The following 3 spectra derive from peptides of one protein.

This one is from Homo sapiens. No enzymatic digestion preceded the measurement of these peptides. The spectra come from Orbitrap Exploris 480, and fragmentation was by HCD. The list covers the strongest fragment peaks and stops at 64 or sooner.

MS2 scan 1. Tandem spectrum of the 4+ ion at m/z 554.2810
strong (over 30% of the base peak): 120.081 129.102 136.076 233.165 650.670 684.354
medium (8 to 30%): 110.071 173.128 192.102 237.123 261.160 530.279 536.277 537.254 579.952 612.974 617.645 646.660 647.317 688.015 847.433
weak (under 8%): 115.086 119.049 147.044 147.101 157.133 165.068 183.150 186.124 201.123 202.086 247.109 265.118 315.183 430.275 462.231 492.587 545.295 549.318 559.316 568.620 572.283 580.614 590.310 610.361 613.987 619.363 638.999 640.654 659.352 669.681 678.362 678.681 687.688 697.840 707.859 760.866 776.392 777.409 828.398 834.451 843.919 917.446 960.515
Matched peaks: 430.275 -> y4+; 559.316 -> y5+ +E; 834.451 -> y8+ +GFA; 659.352 -> y12++; 530.279 -> y14+++ +RD; 568.620 -> y15+++ +D; 617.645 -> y16+++ +F; 650.670 -> y17+++ +V; 684.354 -> y18+++ +T; 265.118 -> b2+ +YT; 828.398 -> b14++; 707.859 -> y13-H2O++; 843.919 -> y15-NH3++; 917.446 -> y16-NH3++; 247.109 -> b2-H2O+; 237.123 -> a2+; 173.128 -> int(TV-CO); 201.123 -> int(TV); 120.081 -> imm. F; 136.076 -> imm. Y
Peptide: YTVFDRDNNRVGFAEAARL
Estimated probability: 99%
Could also be: none close

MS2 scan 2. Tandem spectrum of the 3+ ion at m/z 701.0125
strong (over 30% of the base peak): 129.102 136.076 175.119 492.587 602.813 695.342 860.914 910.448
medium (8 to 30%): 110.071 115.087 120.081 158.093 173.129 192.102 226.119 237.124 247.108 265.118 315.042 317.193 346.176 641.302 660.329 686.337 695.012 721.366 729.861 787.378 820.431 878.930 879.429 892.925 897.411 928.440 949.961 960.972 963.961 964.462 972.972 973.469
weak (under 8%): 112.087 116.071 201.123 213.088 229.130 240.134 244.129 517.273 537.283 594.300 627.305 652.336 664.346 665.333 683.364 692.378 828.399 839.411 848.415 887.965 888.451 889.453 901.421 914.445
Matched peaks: 175.119 -> y1+ +R; 317.193 -> y3+ +AA; 517.273 -> y5+ +AE; 664.346 -> y6+ +F; 721.366 -> y7+ +G; 820.431 -> y8+ +V; 602.813 -> y11++ +NNR; 660.329 -> y12++ +D; 265.118 -> b2+ +YT; 897.411 -> b7+; 641.302 -> b10++ +NNR; 828.399 -> b14++; 892.925 -> b15++ +E; 928.440 -> b16++ +A; 963.961 -> b17++ +A; 158.093 -> y1-NH3+; 229.130 -> y2-NH3+; 537.283 -> y10-NH3++; 594.300 -> y11-NH3++; 729.861 -> y13-NH3++; 787.378 -> y14-NH3++; 860.914 -> y15-NH3++; 910.448 -> y16-NH3++; 960.972 -> y17-NH3++; 247.108 -> b2-H2O+; 346.176 -> b3-H2O+; 237.124 -> a2+; 695.012 -> precursor-H2O+++; 695.342 -> precursor-NH3+++; 173.129 -> int(TV-CO); 201.123 -> int(TV); 112.087 -> imm. R-NH3; 120.081 -> imm. F; 136.076 -> imm. Y; 964.462 -> b17++ isotope
Peptide: YTVFDRDNNRVGFAEAAR
Estimated probability: 99%
Could also be: none close

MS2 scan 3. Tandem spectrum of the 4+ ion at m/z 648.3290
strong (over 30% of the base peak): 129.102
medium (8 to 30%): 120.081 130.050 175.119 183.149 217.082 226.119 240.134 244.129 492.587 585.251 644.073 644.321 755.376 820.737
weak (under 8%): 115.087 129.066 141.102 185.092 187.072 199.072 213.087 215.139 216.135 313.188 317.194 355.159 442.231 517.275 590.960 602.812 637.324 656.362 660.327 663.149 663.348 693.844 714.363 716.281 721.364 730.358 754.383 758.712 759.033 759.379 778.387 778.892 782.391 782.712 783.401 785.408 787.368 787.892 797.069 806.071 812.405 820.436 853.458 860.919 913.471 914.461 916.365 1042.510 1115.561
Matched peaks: 175.119 -> y1+ +R; 317.194 -> y3+ +AA; 517.275 -> y5+ +AE; 721.364 -> y7+ +GF; 820.436 -> y8+ +V; 602.812 -> y11++ +NNR; 660.327 -> y12++ +D; 492.587 -> y13+++ +R; 755.376 -> y19+++; 754.383 -> b6+; 853.458 -> b7+ +V; 1115.561 -> b9+ +FD; 693.844 -> b11++ +RD; 590.960 -> b14+++ +NNR; 758.712 -> b19+++; 782.391 -> b20+++ +A; 806.071 -> b21+++ +A; 787.368 -> y14-NH3++; 860.919 -> y15-NH3++; 1042.510 -> y18-NH3++; 644.073 -> precursor-NH3++++; 120.081 -> imm. F; 644.321 -> precursor-NH3++++ isotope
Peptide: IGRYYTVFDRDNNRVGFAEAAR
Estimated probability: 99%
Could also be: none close

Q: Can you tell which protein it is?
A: Cathepsin D (CTSD, P07339).

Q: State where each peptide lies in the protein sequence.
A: IGRYYTVFDRDNNRVGFAEAAR (390-411), YTVFDRDNNRVGFAEAAR (394-411), YTVFDRDNNRVGFAEAARL (394-412).

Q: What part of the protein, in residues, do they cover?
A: The sequence coverage is 23 of 412 residues, equal to 6%.